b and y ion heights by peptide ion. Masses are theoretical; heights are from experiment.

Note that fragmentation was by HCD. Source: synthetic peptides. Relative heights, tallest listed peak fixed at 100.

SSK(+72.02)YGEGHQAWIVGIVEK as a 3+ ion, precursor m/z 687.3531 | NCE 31
```text
147.113 100 y1+
175.071 24 b2+
276.155 44 y2+
298.140 13 b5++
375.187 47 b3+
375.224 45 y3+
459.701 4 b8++
488.308 17 y4+
523.731 5 b9++
545.329 38 y5+
559.249 4 b10++
644.398 54 y6+
724.315 2 b6+
733.394 18 y13++
757.482 39 y7+
761.904 76 y14++
843.418 85 b15++
843.436 85 y15++
892.952 2 b16++
918.395 4 b8+
987.010 2 y17++
1014.598 48 y9+
1046.454 4 b9+
1142.657 8 y10+
1303.570 8 b11+
```

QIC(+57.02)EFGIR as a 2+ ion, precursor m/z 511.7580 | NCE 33
```text
175.119 100 y1+
242.150 65 b2+
288.203 20 y2+
311.171 13 y5++
345.224 11 y3+
492.293 11 y4+
621.336 14 y5+
```

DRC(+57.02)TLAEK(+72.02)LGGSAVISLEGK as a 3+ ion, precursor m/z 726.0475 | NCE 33
```text
147.113 12 y1+
204.134 20 y2+
272.135 5 b2+
333.177 13 y3+
446.261 14 y4+
533.293 46 y5+
608.803 3 b10++
646.377 41 y6+
745.445 27 y7+
816.483 13 y8+
903.515 10 y9+
960.536 26 y10+
1017.557 100 y11+
1130.642 27 y12+
1216.599 12 b10+
```

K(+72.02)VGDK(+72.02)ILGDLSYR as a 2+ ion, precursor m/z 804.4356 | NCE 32
```text
175.119 27 y1+
300.192 35 b2+
338.182 7 y2+
357.213 10 b3+
393.224 1 b6++
412.219 3 y7++
425.214 12 y3+
472.240 26 b4+
478.277 1 b8++
538.298 39 y4+
568.819 1 y9++
592.332 1 b10++
626.333 1 y10++
653.325 9 y5+
672.356 16 b5+
704.378 3 y12++
710.347 53 y6+
717.380 2 b12++
785.440 8 b6+
823.431 56 y7+
898.524 3 b7+
936.515 40 y8+
955.546 1 b8+
1070.573 2 b9+
1136.631 24 y9+
1183.657 1 b10+
1251.658 10 y10+
1270.689 1 b11+
1308.679 100 y11+
1407.748 14 y12+
```

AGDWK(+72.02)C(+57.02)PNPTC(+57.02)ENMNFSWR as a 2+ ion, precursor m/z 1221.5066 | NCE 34
```text
129.066 5 b2+
175.119 78 y1+
244.093 47 b3+
361.198 42 y2+
430.172 69 b4+
448.230 84 y3+
595.299 54 y4+
630.288 100 b5+
709.342 63 y5+
840.382 46 y6+
954.425 94 y7+
1083.468 68 y8+
```

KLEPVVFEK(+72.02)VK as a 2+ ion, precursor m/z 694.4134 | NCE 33
```text
147.113 15 y1+
242.186 10 b2+
246.181 4 y2+
371.229 30 b3+
446.297 15 y3+
509.303 6 y8++
567.350 3 b5+
575.340 12 y4+
666.419 5 b6+
722.408 27 y5+
813.487 3 b7+
821.477 22 y6+
920.545 8 y7+
942.529 5 b8+
1017.598 100 y8+
1142.646 5 b9+
1146.641 34 y9+
1241.714 4 b10+
1259.725 17 y10+
```

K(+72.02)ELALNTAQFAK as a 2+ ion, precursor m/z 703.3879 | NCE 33
```text
147.113 20 y1+
218.150 11 y2+
330.166 100 b2+
365.218 23 y3+
421.735 1 b7++
443.250 70 b3+
482.267 3 y9++
493.277 20 y4+
514.287 18 b4+
564.314 19 y5+
627.371 5 b5+
665.362 19 y6+
741.414 4 b6+
779.405 54 y7+
892.489 67 y8+
913.499 3 b8+
963.526 79 y9+
1041.557 2 b9+
1076.610 93 y10+
1188.626 4 b10+
1205.652 24 y11+
```

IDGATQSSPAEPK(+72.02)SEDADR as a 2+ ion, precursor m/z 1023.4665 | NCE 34
```text
175.119 19 y1+
229.118 4 b2+
286.140 11 b3+
290.146 3 y2+
357.177 5 b4+
361.183 22 y3+
458.225 4 b5+
476.210 9 y4+
586.283 3 b6+
605.253 4 y5+
643.797 4 y11++
673.315 3 b7+
692.285 11 y6+
892.401 7 y7+
989.453 88 y8+
1118.496 11 y9+
1189.533 8 y10+
1286.586 100 y11+
1373.618 32 y12+
1460.650 34 y13+
1588.708 7 y14+
```

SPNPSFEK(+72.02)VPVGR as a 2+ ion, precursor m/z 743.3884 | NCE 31
```text
175.119 43 y1+
185.092 57 b2+
232.140 19 y2+
299.135 15 b3+
396.188 6 b4+
428.262 100 y4+
483.220 13 b5+
502.282 1 y8++
527.330 25 y5+
545.798 6 y9++
578.288 2 b10++
594.325 40 y10++
651.346 12 y11++
699.872 7 y12++
727.446 27 y6+
856.489 19 y7+
959.447 1 b8+
1003.557 13 y8+
1058.515 7 b9+
1090.589 13 y9+
1187.642 89 y10+
1301.685 16 y11+
```

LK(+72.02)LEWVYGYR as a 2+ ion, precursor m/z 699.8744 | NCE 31
```text
175.119 41 y1+
314.207 60 b2+
338.182 5 y2+
395.204 15 y3+
427.292 9 b3+
556.334 8 b4+
558.267 24 y4+
643.332 2 y9++
657.336 24 y5+
742.413 6 b5+
841.482 2 b6+
843.415 26 y6+
972.457 38 y7+
1004.545 1 b7+
1061.567 1 b8+
1085.542 100 y8+
1224.630 1 b9+
1285.658 5 y9+
```